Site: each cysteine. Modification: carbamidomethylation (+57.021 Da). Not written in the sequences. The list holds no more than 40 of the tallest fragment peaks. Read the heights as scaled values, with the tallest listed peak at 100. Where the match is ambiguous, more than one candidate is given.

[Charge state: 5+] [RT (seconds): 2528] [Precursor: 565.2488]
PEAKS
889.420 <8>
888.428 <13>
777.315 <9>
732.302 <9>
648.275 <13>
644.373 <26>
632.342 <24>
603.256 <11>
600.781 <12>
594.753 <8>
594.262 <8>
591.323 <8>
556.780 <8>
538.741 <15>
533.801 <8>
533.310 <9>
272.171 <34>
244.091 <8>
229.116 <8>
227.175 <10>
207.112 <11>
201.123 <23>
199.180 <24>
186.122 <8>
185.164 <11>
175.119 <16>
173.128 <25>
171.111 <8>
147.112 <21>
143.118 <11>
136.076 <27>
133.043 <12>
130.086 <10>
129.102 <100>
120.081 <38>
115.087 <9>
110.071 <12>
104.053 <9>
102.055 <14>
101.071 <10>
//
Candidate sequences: {"LLNENPFKCEDPCEGENKCSEPR": "good, 90%"}
Mods: only the fixed ones
Precursor mass error: -1.0 ppm
Share of listed intensity explained: 29%
Organism: Homo sapiens
Residues whose order the peaks leave open: N3-E14, G15-K18, C19-E21
Annotation:
102.055,imm(E)
120.081,imm(F)
133.043,imm(C(cam))
175.119,y1
199.180,a2
227.175,b2
272.171,y2
538.741,y9^2
594.262,y10-H2O^2
594.753,y10-NH3^2
648.275,y5

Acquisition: The specimen is from Homo sapiens. The sample: material: ejaculated spermatozoa. The protease here was trypsin. For these spectra the fragmentation method was HCD.